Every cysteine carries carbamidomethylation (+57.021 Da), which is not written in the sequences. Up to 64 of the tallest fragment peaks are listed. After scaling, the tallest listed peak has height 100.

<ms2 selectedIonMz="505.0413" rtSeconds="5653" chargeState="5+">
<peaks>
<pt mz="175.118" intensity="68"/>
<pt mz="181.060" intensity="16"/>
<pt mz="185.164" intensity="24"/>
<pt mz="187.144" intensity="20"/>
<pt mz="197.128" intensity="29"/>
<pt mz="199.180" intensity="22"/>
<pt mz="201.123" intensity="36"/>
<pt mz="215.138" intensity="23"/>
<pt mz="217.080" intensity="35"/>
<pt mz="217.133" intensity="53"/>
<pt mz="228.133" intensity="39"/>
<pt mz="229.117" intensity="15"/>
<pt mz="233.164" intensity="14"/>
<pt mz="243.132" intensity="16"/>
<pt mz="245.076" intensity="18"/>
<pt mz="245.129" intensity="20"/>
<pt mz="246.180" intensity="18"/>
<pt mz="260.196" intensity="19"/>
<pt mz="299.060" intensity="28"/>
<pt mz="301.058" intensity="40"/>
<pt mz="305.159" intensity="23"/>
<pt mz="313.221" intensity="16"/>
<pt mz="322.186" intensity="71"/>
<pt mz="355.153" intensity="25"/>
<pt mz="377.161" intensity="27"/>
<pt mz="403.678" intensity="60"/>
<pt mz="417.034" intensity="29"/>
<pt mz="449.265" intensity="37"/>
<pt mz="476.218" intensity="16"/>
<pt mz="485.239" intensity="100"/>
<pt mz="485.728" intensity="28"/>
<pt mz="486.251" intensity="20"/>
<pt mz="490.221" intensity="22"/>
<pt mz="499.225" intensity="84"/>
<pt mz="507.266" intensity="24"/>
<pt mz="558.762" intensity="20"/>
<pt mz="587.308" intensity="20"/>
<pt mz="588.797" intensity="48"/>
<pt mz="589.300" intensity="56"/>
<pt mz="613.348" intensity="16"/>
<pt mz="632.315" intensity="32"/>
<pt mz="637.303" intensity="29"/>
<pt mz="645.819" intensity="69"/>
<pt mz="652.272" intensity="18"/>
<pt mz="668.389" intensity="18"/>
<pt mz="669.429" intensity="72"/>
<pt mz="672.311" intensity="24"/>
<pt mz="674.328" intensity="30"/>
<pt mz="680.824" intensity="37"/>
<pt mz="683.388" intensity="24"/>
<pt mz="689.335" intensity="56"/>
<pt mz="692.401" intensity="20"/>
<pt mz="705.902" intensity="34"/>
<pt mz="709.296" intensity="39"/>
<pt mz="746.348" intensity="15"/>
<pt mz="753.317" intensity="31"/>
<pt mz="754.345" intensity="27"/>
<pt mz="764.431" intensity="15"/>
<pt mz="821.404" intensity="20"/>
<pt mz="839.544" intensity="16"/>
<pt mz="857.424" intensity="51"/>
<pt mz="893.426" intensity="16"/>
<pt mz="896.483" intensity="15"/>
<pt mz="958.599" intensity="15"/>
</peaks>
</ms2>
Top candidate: DEGGRHTPFFSNYRPQFYFR
Assignment confidence: 99%
Lower-ranked matches: none found
Chemical formula: C117H157N33O31
Calculated mass: 2520.1723 Da
Precursor error: -0.9 ppm
Bond coverage: 12 of 19
Observed mass: 2520.170 Da
Ion assignments:
b9 2+: 499.225
y2: 322.186
y9 2+: 645.819
y1: 175.118
y10 2+: 689.335
y8 2+ iso1: 589.300
y6: 857.424
y8 2+: 588.797
y10-NH3 2+: 680.824
a2: 217.080
y4: 632.315
b7: 753.317
y9-NH3 2+: 637.303
b7 2+: 377.161
y7 2+: 507.266
y2-NH3: 305.159
b9-H2O 2+: 490.221
b2: 245.076
b6: 652.272

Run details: Digestion of the proteins employed trypsin. Setup: Q Exactive Plus, HCD.